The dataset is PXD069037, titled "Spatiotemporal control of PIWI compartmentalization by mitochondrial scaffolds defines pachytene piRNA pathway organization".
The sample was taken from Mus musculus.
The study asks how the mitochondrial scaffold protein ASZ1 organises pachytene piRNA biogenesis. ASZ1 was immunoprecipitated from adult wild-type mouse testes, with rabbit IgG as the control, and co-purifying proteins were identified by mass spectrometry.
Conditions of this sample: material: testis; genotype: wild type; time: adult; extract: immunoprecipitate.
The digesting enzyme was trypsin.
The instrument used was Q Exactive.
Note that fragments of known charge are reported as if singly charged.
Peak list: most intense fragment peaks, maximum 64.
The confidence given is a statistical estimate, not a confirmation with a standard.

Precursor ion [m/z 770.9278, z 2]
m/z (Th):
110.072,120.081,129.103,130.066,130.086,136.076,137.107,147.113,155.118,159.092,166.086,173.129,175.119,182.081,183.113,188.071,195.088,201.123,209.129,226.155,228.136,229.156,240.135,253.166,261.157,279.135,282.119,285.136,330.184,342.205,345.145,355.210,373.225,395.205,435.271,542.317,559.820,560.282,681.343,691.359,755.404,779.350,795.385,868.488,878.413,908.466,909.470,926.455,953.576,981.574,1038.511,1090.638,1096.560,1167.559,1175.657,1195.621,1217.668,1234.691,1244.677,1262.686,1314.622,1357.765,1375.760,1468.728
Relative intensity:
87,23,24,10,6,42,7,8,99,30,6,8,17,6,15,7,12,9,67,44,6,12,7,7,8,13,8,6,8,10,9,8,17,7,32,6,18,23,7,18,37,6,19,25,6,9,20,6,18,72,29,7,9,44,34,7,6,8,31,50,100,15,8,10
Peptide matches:
1) LRGEALDLLHGSLF, 0.99
Formula: C70H113N19O20; Share of listed intensity explained: 36%; Taxon: Mus musculus; Neutral mass: 1539.841 Da; Termini: one end was not made by the enzyme; Order not shown by the fragments: L1-D7
Fragment annotation:
imm(H) 110.072
imm(F) 120.081
y1 166.086
b2-NH3 253.166
HGS internal 282.119
LDL internal 342.205
LHGS internal 395.205
b10++ 559.820
y5 560.282
b7 755.404
b8 868.488
a9 953.576
b9 981.574
b11 1175.657
a12 1234.691
b12-H2O 1244.677
b12 1262.686
b13-H2O 1357.765
b13 1375.760